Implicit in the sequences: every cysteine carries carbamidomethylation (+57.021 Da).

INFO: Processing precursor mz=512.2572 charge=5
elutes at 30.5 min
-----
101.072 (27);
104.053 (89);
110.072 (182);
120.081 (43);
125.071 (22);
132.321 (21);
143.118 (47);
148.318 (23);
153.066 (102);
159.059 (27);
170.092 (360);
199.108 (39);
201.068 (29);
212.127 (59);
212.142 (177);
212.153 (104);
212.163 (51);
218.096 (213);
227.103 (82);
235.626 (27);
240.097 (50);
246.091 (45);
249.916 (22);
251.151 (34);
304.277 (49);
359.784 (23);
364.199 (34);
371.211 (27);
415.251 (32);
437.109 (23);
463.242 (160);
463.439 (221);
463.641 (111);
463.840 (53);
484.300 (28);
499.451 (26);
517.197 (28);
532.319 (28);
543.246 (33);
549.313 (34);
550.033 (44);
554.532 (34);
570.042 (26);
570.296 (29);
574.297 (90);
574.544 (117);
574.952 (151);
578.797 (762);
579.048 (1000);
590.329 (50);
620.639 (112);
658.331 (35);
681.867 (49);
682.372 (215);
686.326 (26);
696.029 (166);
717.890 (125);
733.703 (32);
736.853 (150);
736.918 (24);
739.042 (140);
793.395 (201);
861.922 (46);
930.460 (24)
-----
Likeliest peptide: NMPEILHHLTTDRNTQIHACR
Probability correct: 0.99
Runners-up: none close
Modified residues: only the fixed ones | Elemental formula: C106H173N37O33S2 | Calculated monoisotopic mass: 2556.2438 Da | Protein match: Protein artemis (DCLRE1C, Q96SD1) | Measured neutral mass: 2556.250 Da | Stretches of unproven order: N1-M2, T11-I17, H18-R21
Fragment assignments:
m/z 101.072: imm. Q
m/z 104.053: imm. M
m/z 110.072: imm. H
m/z 218.096: a(2)
m/z 246.091: b(2)
m/z 463.242: y(19)^5+
m/z 463.439: y(19)^5+ iso1
m/z 463.641: y(19)^5+ iso2
m/z 463.840: y(19)^5+ iso3
m/z 543.246: y(4)
m/z 574.952: y(14)^3+
m/z 590.329: int(PEILH)
m/z 620.639: y(15)^3+
m/z 658.331: y(16)^3+
m/z 686.326: y(11)^2+
m/z 696.029: y(17)^3+
m/z 736.853: y(12)^2+
m/z 739.042: y(18)^3+
m/z 793.395: y(13)^2+
m/z 861.922: y(14)^2+
m/z 930.460: y(15)^2+

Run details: Origin (species): Homo sapiens. The sample: strain: U2OS; material: cells; method: Q Exactive HF; fraction: F6. Digestion was done with trypsin. The method of fragmentation was HCD.